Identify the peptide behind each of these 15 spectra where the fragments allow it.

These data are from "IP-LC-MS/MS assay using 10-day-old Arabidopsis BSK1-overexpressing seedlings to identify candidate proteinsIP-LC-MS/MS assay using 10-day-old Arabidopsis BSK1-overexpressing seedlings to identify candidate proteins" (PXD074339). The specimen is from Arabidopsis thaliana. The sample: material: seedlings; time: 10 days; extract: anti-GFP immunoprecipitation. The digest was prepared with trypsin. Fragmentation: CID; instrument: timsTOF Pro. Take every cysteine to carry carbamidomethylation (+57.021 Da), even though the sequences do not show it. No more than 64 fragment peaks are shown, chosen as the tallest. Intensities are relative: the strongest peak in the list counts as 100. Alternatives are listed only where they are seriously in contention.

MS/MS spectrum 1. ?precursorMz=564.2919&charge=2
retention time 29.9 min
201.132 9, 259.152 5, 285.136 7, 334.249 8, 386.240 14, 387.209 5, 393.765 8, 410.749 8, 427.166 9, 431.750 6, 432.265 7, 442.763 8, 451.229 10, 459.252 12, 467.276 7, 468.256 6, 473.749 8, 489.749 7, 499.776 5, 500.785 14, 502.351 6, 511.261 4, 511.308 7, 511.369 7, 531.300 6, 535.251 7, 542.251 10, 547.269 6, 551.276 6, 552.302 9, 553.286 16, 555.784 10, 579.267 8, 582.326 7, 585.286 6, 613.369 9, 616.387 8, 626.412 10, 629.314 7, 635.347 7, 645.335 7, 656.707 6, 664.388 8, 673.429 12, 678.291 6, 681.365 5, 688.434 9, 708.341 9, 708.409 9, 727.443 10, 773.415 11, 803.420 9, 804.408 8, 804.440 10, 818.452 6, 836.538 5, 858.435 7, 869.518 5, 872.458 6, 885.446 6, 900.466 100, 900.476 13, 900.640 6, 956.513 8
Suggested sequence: QVPGTWHFR (highly likely)
Formula: C53H74N16O12; Precursor mass error: +1.8 ppm; Explained intensity: 5%; Backbone bonds with an ion: 2 of 8
Assignments: 459.252 = y3, 555.784 = precursor-NH3²⁺, 645.335 = y4

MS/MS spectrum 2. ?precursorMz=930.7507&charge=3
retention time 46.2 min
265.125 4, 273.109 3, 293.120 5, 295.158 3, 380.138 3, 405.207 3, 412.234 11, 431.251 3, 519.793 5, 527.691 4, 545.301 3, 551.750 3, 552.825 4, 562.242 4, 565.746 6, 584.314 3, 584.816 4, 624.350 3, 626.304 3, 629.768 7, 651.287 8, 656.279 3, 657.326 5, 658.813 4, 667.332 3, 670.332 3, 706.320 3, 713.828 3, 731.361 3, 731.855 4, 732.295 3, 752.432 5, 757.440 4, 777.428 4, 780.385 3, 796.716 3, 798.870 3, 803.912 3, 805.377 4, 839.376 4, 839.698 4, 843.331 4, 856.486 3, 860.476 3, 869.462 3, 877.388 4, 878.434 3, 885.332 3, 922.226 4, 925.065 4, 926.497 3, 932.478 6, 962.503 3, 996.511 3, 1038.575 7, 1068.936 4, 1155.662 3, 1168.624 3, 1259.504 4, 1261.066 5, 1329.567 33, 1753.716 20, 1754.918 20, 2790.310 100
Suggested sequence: RSHQDNEDFEAMYELDGDLIHQK (about even)
Assignments: 1329.567 = b11, 412.234 = y3, 1038.575 = y9, 629.768 = b10²⁺, 519.793 = y9²⁺, 584.816 = y10²⁺ isotope, 731.361 = y12²⁺, 584.314 = y10²⁺, 656.279 = b11-H2O²⁺

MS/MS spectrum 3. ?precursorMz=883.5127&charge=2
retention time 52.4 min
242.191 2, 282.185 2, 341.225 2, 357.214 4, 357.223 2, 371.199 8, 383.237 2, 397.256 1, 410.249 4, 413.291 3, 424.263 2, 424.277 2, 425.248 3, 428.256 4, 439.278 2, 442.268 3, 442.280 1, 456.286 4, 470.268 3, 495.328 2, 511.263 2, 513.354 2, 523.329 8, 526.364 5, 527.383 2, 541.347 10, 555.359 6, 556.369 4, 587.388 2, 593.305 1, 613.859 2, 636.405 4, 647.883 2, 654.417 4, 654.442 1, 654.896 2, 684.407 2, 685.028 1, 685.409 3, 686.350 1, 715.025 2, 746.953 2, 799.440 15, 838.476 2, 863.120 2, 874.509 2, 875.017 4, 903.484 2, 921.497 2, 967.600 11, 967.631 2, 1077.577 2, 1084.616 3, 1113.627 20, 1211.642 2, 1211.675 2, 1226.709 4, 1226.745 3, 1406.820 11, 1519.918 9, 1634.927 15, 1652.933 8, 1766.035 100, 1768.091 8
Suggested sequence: IKDVVEDPQRLLLDI (almost certain)
Formula: C79H136N20O25; Precursor mass error: +7.0 ppm; Explained intensity: 26%; Backbone bonds with an ion: 10 of 14
Assignments: 799.440 = b7, 1634.927 = b14, 967.600 = y8, 1406.820 = b12, 1519.918 = b13, 1652.933 = y14, 555.359 = b5, 357.214 = b3, 456.286 = b4, 684.407 = b6, 242.191 = b2, 874.509 = precursor-H2O²⁺, 1211.675 = y10

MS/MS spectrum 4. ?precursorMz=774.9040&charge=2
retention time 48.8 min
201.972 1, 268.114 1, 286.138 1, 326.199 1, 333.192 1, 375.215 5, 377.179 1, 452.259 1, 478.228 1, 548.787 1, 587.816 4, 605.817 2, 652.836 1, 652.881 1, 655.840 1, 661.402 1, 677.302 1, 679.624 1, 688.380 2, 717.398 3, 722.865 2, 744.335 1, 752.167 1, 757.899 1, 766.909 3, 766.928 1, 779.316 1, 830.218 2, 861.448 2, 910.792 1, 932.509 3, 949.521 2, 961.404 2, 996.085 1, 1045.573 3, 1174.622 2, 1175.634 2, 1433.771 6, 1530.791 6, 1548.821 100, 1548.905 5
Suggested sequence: DLGVRFPFNQPMK (highly likely)
Formula: C71H109N19O18S; Precursor mass error: +1.0 ppm; Explained intensity: 17%; Backbone bonds with an ion: 5 of 12
Assignments: 1433.771 = y12, 375.215 = y3, 587.816 = b10²⁺, 932.509 = b8, 717.398 = y12²⁺, 1175.634 = b10 isotope, 861.448 = y7, 1174.622 = b10, 688.380 = b6, 286.138 = b3

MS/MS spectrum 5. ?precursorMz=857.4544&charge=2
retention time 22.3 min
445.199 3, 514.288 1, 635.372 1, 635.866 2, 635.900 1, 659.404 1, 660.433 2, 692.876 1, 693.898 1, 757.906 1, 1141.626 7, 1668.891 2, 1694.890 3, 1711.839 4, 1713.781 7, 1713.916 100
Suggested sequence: TVEDKPQAADWAVKR (highly likely)
Formula: C75H120N22O24; Precursor mass error: +5.6 ppm; Explained intensity: 8%; Backbone bonds with an ion: 4 of 14
Assignments: 1141.626 = y10, 445.199 = b4, 692.876 = y12²⁺, 659.404 = y5

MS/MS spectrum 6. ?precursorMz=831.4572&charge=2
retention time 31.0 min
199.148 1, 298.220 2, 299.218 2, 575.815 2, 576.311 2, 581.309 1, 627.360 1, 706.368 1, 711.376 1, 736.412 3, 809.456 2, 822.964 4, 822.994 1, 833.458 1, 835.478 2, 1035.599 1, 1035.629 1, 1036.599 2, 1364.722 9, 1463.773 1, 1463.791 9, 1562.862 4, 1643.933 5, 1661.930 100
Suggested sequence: VVVVDDSIVRGTTSSK (highly likely)
Formula: C70H124N20O26; Precursor mass error: +0.2 ppm; Explained intensity: 85%; Backbone bonds with an ion: 7 of 15
Assignments: 1661.930 = precursor, 1364.722 = y13, 822.964 = precursor-NH3²⁺, 1562.862 = y15, 736.412 = y7, 835.478 = y8, 576.311 = y11²⁺ isotope, 575.815 = y11²⁺, 809.456 = b8-H2O, 298.220 = b3, 1036.599 = y10 isotope, 1035.599 = y10, 199.148 = b2, 1463.773 = y14

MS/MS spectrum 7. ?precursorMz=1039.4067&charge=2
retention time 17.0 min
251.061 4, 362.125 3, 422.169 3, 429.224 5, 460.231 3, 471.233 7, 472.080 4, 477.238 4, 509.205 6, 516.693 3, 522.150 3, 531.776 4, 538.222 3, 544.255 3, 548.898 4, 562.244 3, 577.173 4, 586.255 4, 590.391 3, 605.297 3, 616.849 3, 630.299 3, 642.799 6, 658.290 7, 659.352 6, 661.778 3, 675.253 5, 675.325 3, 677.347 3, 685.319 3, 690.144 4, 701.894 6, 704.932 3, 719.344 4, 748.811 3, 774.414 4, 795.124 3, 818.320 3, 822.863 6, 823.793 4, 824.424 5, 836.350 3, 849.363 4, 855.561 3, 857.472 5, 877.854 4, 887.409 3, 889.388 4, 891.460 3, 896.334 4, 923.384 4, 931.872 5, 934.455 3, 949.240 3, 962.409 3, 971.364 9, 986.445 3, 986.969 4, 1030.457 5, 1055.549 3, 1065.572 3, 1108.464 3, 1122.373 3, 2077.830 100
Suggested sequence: NTSCVICSGQGSASCSDCK (highly likely)
Formula: C76H128N26O34S4; Precursor mass error: +0.9 ppm; Explained intensity: 41%; Backbone bonds with an ion: 6 of 18
Assignments: 2077.830 = precursor, 971.364 = y9, 658.290 = b6-NH3, 509.205 = y4, 931.872 = y17²⁺, 896.334 = y8-H2O, 818.320 = b7-NH3, 675.325 = b6, 562.244 = b5, 422.169 = y3

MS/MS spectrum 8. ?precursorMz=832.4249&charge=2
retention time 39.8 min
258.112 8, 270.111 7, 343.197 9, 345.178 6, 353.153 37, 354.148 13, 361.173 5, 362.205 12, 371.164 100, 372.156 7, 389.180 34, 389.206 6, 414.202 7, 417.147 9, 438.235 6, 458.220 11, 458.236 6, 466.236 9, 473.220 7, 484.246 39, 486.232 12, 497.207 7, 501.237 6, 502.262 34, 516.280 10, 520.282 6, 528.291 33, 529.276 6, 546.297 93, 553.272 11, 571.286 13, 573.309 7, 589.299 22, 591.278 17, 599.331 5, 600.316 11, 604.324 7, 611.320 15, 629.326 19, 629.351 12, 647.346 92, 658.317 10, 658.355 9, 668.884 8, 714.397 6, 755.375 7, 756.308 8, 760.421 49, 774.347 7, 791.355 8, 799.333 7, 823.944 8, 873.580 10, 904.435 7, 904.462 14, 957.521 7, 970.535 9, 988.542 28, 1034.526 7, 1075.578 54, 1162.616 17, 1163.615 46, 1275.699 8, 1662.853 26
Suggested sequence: (+42.01)-ASSTISSDIITPSNTK (almost certain)
Formula: C69H118N18O29; Precursor mass error: +2.4 ppm; Explained intensity: 63%; Backbone bonds with an ion: 9 of 15; Species: Arabidopsis thaliana
Assignments: 371.164 = b4-H2O, 546.297 = y5, 647.346 = y6, 1075.578 = y10, 760.421 = y7, 484.246 = b5-H2O, 502.262 = b5, 389.180 = b4, 528.291 = y5-H2O, 988.542 = y9, 589.299 = b6, 629.326 = y6-H2O, 1162.616 = y11, 571.286 = b6-H2O, 629.351 = y12-H2O²⁺, 362.205 = y3, 658.317 = b7-H2O, 970.535 = y9-H2O, 791.355 = b8, 1275.699 = y12, 904.435 = b9, 270.111 = b3-H2O, 389.206 = internal SSTI, 529.276 = y5-NH3, 345.178 = y3-NH3

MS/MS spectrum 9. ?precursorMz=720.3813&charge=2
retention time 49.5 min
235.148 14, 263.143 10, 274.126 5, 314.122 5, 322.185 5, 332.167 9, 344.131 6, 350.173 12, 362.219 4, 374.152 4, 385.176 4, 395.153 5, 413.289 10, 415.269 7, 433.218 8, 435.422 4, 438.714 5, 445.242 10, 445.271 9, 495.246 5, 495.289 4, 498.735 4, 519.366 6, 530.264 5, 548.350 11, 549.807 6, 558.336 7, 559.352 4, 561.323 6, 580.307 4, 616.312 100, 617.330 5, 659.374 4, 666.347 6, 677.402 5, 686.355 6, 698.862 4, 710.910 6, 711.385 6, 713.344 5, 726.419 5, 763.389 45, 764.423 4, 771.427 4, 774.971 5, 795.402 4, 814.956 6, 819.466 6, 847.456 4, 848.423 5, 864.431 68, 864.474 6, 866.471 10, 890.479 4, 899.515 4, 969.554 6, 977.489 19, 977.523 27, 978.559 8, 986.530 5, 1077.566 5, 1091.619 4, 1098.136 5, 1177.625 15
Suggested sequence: YVSLLTFPESQR (highly likely)
Formula: C66H102N16O20; Precursor mass error: +1.7 ppm; Explained intensity: 55%; Backbone bonds with an ion: 6 of 11
Assignments: 616.312 = y5, 864.431 = y7, 763.389 = y6, 977.523 = y8, 1177.625 = y10, 235.148 = a2, 350.173 = b3, 445.242 = b4-H2O, 263.143 = b2, 332.167 = b3-H2O, 558.336 = b5-H2O, 711.385 = precursor-H2O²⁺, 677.402 = b6, 322.185 = a3, 659.374 = b6-H2O, 580.307 = y10-H2O²⁺

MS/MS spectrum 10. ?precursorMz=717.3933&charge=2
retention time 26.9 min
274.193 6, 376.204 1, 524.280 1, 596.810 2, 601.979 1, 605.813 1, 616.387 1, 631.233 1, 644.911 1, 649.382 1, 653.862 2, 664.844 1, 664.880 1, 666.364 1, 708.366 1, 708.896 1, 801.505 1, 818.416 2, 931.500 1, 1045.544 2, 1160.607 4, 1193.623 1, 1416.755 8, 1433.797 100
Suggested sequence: KLFNLGKEDDVR (highly likely)
Formula: C63H104N18O20; Precursor mass error: +3.2 ppm; Explained intensity: 83%; Backbone bonds with an ion: 6 of 11; Species: Arabidopsis thaliana
Assignments: 1433.797 = precursor, 274.193 = y2, 1160.607 = b10, 1045.544 = y9, 596.810 = y10²⁺, 818.416 = y7, 708.896 = precursor-NH3²⁺, 931.500 = y8, 801.505 = b7, 616.387 = b5

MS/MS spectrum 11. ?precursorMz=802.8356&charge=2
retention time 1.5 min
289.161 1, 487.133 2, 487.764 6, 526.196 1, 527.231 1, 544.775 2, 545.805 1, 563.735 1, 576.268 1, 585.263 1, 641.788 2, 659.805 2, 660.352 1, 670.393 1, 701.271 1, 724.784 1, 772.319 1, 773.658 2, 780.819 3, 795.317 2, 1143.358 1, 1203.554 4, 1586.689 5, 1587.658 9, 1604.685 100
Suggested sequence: GNDDDDDEQRRNR (about even)
Assignments: 1203.554 = y9, 289.161 = y2

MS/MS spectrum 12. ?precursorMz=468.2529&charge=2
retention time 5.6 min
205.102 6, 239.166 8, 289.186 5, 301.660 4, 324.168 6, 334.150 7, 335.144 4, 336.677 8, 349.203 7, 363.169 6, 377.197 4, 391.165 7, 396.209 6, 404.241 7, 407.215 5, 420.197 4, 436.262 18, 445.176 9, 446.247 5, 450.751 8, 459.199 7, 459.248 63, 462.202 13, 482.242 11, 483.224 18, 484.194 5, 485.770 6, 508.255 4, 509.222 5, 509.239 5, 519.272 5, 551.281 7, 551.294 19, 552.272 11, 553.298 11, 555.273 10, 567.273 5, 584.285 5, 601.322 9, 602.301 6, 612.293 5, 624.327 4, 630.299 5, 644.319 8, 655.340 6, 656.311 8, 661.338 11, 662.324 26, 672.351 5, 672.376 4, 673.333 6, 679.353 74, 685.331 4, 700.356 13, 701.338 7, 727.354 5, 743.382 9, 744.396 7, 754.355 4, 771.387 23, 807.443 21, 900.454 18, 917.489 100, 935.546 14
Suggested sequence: QKQDFAAK (almost certain)
Formula: C41H66N12O13; Precursor mass error: +4.3 ppm; Explained intensity: 44%; Backbone bonds with an ion: 5 of 7; Species: Arabidopsis thaliana
Assignments: 679.353 = y6, 459.248 = precursor-H2O²⁺, 662.324 = y6-NH3, 771.387 = b7-H2O, 807.443 = y7, 436.262 = y4, 483.224 = b4-NH3, 462.202 = internal QDFA, 700.356 = b6-H2O, 482.242 = b4-H2O, 661.338 = y6-H2O, 551.281 = y5, 701.338 = b6-NH3, 391.165 = internal QDF, 324.168 = b5²⁺, 630.299 = b5-NH3, 289.186 = y3

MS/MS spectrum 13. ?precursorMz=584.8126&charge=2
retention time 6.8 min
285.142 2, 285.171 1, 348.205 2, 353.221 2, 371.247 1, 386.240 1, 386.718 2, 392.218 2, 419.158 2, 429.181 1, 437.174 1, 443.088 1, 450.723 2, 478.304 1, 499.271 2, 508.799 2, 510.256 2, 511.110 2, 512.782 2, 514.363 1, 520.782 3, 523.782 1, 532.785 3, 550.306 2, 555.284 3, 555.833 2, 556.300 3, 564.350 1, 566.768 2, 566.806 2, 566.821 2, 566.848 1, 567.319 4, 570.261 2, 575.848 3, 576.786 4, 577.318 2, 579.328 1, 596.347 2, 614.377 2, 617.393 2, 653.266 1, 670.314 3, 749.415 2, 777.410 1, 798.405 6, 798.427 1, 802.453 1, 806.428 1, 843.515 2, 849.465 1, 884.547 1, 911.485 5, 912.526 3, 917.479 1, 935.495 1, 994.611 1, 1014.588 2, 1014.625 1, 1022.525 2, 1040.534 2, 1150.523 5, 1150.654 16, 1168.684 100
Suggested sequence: KEIKDYGTSK (highly likely)
Formula: C51H85N13O18; Precursor mass error: -2.5 ppm; Explained intensity: 13%; Backbone bonds with an ion: 8 of 9
Assignments: 798.405 = y7, 911.485 = y8, 555.284 = y5, 670.314 = y6, 1040.534 = y9, 1022.525 = b9, 392.218 = y4, 596.347 = b5-H2O, 353.221 = b3-H2O, 777.410 = b6, 917.479 = b8-H2O, 935.495 = b8

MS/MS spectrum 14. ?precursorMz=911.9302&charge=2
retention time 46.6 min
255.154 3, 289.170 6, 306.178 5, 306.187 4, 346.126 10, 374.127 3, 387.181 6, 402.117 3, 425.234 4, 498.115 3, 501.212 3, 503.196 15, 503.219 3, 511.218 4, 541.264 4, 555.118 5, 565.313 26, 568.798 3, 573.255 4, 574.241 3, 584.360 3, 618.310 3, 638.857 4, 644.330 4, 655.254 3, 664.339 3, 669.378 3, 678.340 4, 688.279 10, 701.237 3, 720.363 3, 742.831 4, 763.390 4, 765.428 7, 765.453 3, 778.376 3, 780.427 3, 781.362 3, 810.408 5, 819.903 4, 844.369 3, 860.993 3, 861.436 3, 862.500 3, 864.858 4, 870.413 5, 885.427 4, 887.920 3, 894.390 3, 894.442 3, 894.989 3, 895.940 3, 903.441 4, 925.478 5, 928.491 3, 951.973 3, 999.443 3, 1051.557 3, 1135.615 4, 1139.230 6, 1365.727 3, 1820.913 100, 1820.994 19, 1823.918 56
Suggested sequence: GQCLNDPICSLYINR (highly likely)
Formula: C76H123N23O25S2; Precursor mass error: -2.4 ppm; Explained intensity: 18%; Backbone bonds with an ion: 7 of 14
Assignments: 565.313 = y4, 346.126 = b3, 688.279 = b6, 765.428 = y6, 289.170 = y2, 810.408 = y13-H2O²⁺, 925.478 = y7, 573.255 = b5, 1135.615 = y9, 903.441 = precursor-NH3²⁺

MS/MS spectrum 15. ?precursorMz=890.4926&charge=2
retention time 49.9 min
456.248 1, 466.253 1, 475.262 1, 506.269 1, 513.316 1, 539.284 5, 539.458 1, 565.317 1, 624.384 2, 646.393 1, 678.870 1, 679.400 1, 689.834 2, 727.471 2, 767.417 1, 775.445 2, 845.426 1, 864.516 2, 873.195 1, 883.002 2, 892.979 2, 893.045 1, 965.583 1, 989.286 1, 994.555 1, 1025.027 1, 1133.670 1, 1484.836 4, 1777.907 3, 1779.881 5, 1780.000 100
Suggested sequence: (-17.03)-QALKDLYTHLTPIQR (highly likely)
Formula: C81H130N22O23; Precursor mass error: +1.5 ppm; Explained intensity: 9%; Backbone bonds with an ion: 5 of 14
Assignments: 539.284 = b5, 1484.836 = y12, 864.516 = y7, 513.316 = y4, 678.870 = y11²⁺